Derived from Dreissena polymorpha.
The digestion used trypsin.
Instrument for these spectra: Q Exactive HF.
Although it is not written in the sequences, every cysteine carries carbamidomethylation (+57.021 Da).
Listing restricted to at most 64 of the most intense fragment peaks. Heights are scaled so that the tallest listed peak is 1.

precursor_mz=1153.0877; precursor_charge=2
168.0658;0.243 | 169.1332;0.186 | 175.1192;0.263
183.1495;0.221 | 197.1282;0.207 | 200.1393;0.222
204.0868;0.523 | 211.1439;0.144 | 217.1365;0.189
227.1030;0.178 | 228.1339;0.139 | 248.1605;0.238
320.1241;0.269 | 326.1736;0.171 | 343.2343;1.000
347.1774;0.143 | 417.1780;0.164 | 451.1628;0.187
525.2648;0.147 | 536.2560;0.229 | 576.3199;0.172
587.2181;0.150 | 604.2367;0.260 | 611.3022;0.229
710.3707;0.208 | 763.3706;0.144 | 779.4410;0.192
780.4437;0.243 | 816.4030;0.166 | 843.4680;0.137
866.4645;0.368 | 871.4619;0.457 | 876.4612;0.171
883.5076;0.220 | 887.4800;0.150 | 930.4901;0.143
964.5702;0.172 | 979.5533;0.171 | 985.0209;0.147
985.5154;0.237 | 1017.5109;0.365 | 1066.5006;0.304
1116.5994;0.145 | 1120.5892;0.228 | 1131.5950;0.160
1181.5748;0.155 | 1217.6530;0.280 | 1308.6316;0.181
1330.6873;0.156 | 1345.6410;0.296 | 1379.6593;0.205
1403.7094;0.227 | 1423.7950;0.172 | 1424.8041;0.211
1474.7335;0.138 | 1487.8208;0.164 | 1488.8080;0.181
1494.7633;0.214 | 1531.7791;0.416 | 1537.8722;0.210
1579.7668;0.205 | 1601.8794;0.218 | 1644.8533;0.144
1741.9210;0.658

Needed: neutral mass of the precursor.
Take the m/z, subtract 1.00728, multiply what remains by 2, and you get 2304.161 Da.

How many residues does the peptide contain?
22 residues long.

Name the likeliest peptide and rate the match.
MIDGFPIGAADTHIGVVTFDTK
Est. probability: 0.90

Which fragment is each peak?
1741.9210 is y17 | 871.4619 is y17^2 | 1531.7791 is y15 | 866.4645 is y8 | 1217.6530 is y11 | 320.1241 is internal DGF | 248.1605 is y2 | 611.3022 is y5 | 1403.7094 is y13 | 710.3707 is y6 | 217.1365 is a2 | 979.5533 is y9 | 417.1780 is b4 | 525.2648 is internal PIGAAD | 1116.5994 is y10 | 1644.8533 is y16 | 1474.7335 is y14

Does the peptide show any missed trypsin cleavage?
None were missed.